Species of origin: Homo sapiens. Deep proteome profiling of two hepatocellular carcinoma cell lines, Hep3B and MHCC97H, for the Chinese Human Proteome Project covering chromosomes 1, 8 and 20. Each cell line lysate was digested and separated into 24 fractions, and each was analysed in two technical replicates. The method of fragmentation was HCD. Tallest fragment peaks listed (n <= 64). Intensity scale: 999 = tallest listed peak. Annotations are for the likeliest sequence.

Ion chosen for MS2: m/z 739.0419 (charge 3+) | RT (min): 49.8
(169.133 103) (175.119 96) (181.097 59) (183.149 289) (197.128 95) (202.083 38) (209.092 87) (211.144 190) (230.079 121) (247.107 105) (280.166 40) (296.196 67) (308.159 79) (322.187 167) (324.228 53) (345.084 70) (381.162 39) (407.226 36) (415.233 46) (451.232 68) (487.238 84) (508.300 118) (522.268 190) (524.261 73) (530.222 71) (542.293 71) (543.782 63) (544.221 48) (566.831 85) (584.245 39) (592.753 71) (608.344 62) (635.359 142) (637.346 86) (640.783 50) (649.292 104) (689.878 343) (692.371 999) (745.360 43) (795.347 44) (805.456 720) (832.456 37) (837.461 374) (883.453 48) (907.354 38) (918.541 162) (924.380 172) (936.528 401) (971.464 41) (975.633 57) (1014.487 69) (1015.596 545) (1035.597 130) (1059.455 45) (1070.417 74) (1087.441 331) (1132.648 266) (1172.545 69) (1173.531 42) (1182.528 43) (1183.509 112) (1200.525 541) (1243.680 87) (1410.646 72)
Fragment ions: y1 175.12 | y2 322.19 | y3 451.23 | y4 522.27 | y5 635.36 | y6 692.37 | y7 805.46 | y8 918.54 | y9 1015.60 | y9 2+ 508.30 | b2 230.08 | b7 795.35 | b8 924.38 | b9 1087.44 | b9 2+ 544.22 | b10 1200.53 | b11 2+ 649.29 | b12 1410.65 | b8-NH3 907.35 | b9-NH3 1070.42 | b10-H2O 1182.53 | b10-NH3 1183.51 | b11-NH3 2+ 640.78 | a2 202.08 | a9 1059.46 | internal-LP-CO 183.15 | internal-LP 211.14 | internal-LPI 324.23
Proposed sequence: NDNSLNHEYLPILGLAEFR (almost certain)
Molecular formula: C99H151N27O31
Theoretical neutral mass: 2214.1069 Da
Share of listed intensity explained: 61%
Bond coverage: 13 of 18
Residues whose order the peaks leave open: N1-D2, N3-H7